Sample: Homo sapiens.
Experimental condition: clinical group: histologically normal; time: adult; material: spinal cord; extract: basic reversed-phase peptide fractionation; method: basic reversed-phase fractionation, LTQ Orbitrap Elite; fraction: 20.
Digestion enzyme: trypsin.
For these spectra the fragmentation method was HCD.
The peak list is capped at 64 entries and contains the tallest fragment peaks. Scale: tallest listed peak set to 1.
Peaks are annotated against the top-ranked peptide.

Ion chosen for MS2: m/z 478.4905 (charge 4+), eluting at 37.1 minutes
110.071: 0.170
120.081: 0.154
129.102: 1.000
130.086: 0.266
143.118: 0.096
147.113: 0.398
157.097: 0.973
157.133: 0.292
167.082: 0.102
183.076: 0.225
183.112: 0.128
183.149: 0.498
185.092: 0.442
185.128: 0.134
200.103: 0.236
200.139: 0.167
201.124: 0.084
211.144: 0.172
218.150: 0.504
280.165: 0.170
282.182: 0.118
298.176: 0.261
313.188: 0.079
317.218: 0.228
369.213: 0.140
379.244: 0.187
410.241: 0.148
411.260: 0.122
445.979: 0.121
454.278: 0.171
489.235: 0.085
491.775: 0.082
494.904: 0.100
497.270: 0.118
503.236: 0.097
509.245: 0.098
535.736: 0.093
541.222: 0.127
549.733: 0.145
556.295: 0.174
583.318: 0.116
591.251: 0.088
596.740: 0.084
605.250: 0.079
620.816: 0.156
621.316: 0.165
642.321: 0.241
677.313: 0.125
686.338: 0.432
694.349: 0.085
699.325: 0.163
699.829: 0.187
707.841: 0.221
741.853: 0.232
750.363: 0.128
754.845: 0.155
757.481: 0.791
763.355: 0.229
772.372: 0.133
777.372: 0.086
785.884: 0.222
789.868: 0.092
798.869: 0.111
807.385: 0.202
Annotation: [(147.113, "y1+ +K"), (218.150, "y2+ +A"), (317.218, "y3+ +V"), (454.278, "y4+ +H"), (583.318, "y5+ +E"), (642.321, "y10++"), (707.841, "y11++ +M"), (807.385, "y13++ +AQ"), (185.092, "b2+ +SP"), (298.176, "b3+ +L"), (369.213, "b4+ +A"), (497.270, "b5+ +Q"), (129.102, "y1-H2O+"), (130.086, "y1-NH3+"), (200.139, "y2-H2O+"), (201.124, "y2-NH3+"), (699.325, "y11-NH3++"), (763.355, "y12-NH3++"), (798.869, "y13-NH3++"), (167.082, "b2-H2O+"), (280.165, "b3-H2O+"), (157.097, "a2+"), (282.182, "internal-PLA"), (313.188, "internal-LAQ"), (410.241, "internal-PLAQ"), (110.071, "immonium H"), (699.829, "y11-NH3++ isotope")]
Candidates:
* SPLAQMEEERR[Deamidated]EHVAK (confidence 0.80)
* SPLAQMEEER[Deamidated]REHVAK (confidence 0.15)
The site of the modification is ambiguous.
Source protein: Septin-7 (SEPTIN7, Q16181); Protein positions: 334-349; Species: Homo sapiens